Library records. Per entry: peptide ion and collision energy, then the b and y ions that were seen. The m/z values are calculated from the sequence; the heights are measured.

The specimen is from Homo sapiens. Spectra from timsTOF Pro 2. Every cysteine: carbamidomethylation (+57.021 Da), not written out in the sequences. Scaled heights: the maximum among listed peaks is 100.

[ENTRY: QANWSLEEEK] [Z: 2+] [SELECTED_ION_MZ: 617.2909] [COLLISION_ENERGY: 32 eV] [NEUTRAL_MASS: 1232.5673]
ProductMz         RelativeIntensity Ion
=====================================================
1105.516          18                y9
1034.479          32                y8
920.436           56                y7
734.357           100               y6
647.325           52                y5
534.241           56                y4

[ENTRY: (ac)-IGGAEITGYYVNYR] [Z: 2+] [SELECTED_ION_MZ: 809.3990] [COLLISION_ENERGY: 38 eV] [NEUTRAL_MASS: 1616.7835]
ProductMz         RelativeIntensity Ion
=====================================================
1148.573          7                 y9
1035.489          18                y8
877.420           19                y6
741.378           8                 b8
714.357           41                y5
583.309           56                b6
470.225           100               b5
452.225           31                y3

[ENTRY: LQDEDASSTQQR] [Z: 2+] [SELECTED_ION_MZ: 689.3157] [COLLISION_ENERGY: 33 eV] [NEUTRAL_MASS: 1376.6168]
ProductMz         RelativeIntensity Ion
=====================================================
1203.512          69                b11
1136.481          47                y10
1021.454          43                y9
892.412           82                y8
777.385           45                y7
706.348           24                y6
532.284           100               y4
486.219           22                b4
431.236           57                y3
357.177           51                b3
303.178           80                y2

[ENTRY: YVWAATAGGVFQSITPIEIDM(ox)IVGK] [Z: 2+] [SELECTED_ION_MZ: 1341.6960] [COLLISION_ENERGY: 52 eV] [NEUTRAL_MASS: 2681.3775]
ProductMz         RelativeIntensity Ion
=====================================================
1559.835          15                y14
1130.613          64                y10
1123.557          55                b11
976.489           28                b10
920.476           52                y8
877.420           29                b9
820.399           15                b8
791.433           57                y7
763.377           81                b7
692.340           44                b6
678.349           35                y6
591.293           100               b5
563.322           13                y5
520.255           33                b4
449.218           41                b3
303.203           53                y3

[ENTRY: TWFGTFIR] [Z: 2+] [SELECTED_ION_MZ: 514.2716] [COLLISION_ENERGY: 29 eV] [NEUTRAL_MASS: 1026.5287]
ProductMz         RelativeIntensity Ion
=====================================================
740.409           91                y6
593.341           64                y5
536.319           34                y4
435.271           100               y3
435.203           41                b3
288.203           75                y2
288.134           47                b2

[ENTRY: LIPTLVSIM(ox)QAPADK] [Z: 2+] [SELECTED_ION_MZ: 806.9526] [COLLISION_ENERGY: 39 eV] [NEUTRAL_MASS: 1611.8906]
ProductMz         RelativeIntensity Ion
=====================================================
1386.730          38                y13
1183.676          43                b11
1075.545          18                y10
984.580           20                b9
976.477           77                y9
889.445           37                y8
837.544           18                b8
776.361           88                y7
724.460           20                b7
637.428           45                b6
629.325           37                y6
538.360           17                b5
501.267           35                y5
430.230           100               y4
425.276           42                b4
262.140           70                y2

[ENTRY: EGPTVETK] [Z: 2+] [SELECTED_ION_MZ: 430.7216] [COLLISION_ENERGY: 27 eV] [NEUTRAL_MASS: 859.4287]
ProductMz         RelativeIntensity Ion
=====================================================
731.393           31                y7
674.372           52                y6
577.319           100               y5
484.240           4                 b5
476.271           64                y4
377.203           37                y3
248.160           26                y2

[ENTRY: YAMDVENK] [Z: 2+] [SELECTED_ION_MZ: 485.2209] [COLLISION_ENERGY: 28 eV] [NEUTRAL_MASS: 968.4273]
ProductMz         RelativeIntensity Ion
=====================================================
806.371           92                y7
735.334           67                y6
604.294           90                y5
489.267           58                y4
390.198           100               y3

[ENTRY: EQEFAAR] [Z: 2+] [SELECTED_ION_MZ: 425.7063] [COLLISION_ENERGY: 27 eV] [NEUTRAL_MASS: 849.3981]
ProductMz         RelativeIntensity Ion
=====================================================
721.363           5                 y6
593.304           54                y5
464.262           22                y4
317.193           100               y3
258.108           12                b2
246.156           19                y2

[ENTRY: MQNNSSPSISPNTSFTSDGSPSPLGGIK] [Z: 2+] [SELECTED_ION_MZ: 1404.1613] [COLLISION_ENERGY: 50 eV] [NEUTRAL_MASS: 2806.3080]
ProductMz         RelativeIntensity Ion
=====================================================
1215.622          14                y13
1046.457          39                b10
959.425           60                b9
912.515           18                y10
855.493           33                y9
846.341           17                b8
768.461           21                y8
662.256           31                b6
584.377           14                y6
575.224           100               b5
488.192           53                b4
487.324           50                y5
374.240           61                y4
317.218           68                y3

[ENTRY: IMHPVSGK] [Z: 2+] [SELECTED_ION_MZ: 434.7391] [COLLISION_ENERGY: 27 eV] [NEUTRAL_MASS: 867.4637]
ProductMz         RelativeIntensity Ion
=====================================================
755.387           21                y7
722.365           22                b7
665.344           20                b6
624.346           29                y6
578.312           18                b5
487.287           100               y5
479.243           8                 b4
390.235           20                y4
382.191           25                b3
291.166           16                y3

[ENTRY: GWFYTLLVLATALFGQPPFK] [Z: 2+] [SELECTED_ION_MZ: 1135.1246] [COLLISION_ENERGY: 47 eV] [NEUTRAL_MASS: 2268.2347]
ProductMz         RelativeIntensity Ion
=====================================================
1388.794          16                y13
1289.725          19                y12
1176.641          37                y11
1164.645          7                 b10
1105.604          10                y10
1093.608          32                b9
1004.556          25                y9
980.524           15                b8
933.519           18                y8
881.456           22                b7
820.435           19                y7
768.372           22                b6
673.367           77                y6
655.287           46                b5
616.345           28                y5
554.240           64                b4
488.287           100               y4
391.234           35                y3
391.176           23                b3